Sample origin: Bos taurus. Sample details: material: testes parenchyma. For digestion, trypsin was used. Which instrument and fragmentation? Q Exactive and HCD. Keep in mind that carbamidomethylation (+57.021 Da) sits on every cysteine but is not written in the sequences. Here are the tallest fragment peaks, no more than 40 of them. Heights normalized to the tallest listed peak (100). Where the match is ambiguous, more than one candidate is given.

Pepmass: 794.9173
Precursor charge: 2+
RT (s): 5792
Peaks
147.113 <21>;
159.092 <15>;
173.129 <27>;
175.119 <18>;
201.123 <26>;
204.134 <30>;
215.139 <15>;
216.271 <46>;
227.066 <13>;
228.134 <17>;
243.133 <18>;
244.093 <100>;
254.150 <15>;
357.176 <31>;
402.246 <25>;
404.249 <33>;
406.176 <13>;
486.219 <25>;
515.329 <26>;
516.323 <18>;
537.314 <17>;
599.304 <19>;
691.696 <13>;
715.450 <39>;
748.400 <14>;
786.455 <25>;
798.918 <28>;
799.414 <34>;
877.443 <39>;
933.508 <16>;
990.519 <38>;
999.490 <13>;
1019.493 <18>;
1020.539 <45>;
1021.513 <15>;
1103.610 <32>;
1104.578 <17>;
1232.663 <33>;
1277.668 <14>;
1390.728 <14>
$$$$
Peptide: DQIELIENMVTVGK 99%
Modifications: none
Chemical formula: C68H117N17O24S
Matched intensity: 51%
Backbone bonds with an ion: 9 of 13
Protein match: Adenosine 5'-monophosphoramidase HINT3 (HINT3, Q2YDJ4)
Residues whose order the peaks leave open: D1-Q2, N8-V10, T11-V12
Identified fragments: 147.113 -> y(1) +K, 204.134 -> y(2) +G, 404.249 -> y(4) +TV, 748.400 -> y(7) +NMV, 877.443 -> y(8) +E, 990.519 -> y(9) +I, 1103.610 -> y(10) +L, 1232.663 -> y(11) +E, 244.093 -> b(2) +DQ, 357.176 -> b(3) +I, 486.219 -> b(4) +E, 599.304 -> b(5) +L, 227.066 -> b(2)-NH3, 173.129 -> internal VT-CO, 201.123 -> internal VT, 215.139 -> internal IE-CO, 243.133 -> internal IE